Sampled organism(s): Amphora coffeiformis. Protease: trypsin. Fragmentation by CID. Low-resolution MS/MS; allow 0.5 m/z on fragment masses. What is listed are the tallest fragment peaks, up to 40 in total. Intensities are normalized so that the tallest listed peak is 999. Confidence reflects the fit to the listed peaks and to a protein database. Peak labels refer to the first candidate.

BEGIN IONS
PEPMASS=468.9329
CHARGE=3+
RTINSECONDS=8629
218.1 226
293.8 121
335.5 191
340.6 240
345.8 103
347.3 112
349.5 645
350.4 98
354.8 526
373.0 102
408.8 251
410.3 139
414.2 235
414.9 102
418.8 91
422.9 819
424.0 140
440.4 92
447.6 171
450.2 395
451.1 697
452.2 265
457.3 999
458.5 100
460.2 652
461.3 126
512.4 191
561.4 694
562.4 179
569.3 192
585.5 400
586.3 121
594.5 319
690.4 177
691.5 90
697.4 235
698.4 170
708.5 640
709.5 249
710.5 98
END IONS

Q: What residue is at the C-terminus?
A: It is lysine (K).

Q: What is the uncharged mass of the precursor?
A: 1403.777 Da. Working: subtract the proton mass 1.00728 from the m/z, then multiply by 3.

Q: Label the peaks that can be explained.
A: 218.1 y(2); 347.3 y(3); 349.5 b(6)++; 354.8 y(6)++; 418.8 y(7)++; 422.9 b(7)++; 447.6 y(8)++; 460.2 y(4); 461.3 y(4) 13C; 512.4 b(4); 561.4 y(5); 562.4 y(5) 13C; 569.3 b(5); 585.5 b(10)-H2O++; 594.5 b(10)++; 697.4 b(6); 708.5 y(6); 709.5 y(6) 13C

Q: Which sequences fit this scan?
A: LRELGQFTIEAK (confident)

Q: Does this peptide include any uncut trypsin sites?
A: 1 missed: after R2.

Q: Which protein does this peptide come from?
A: VWFD domain-containing protein (A0A516EZ61), residues 390 to 401.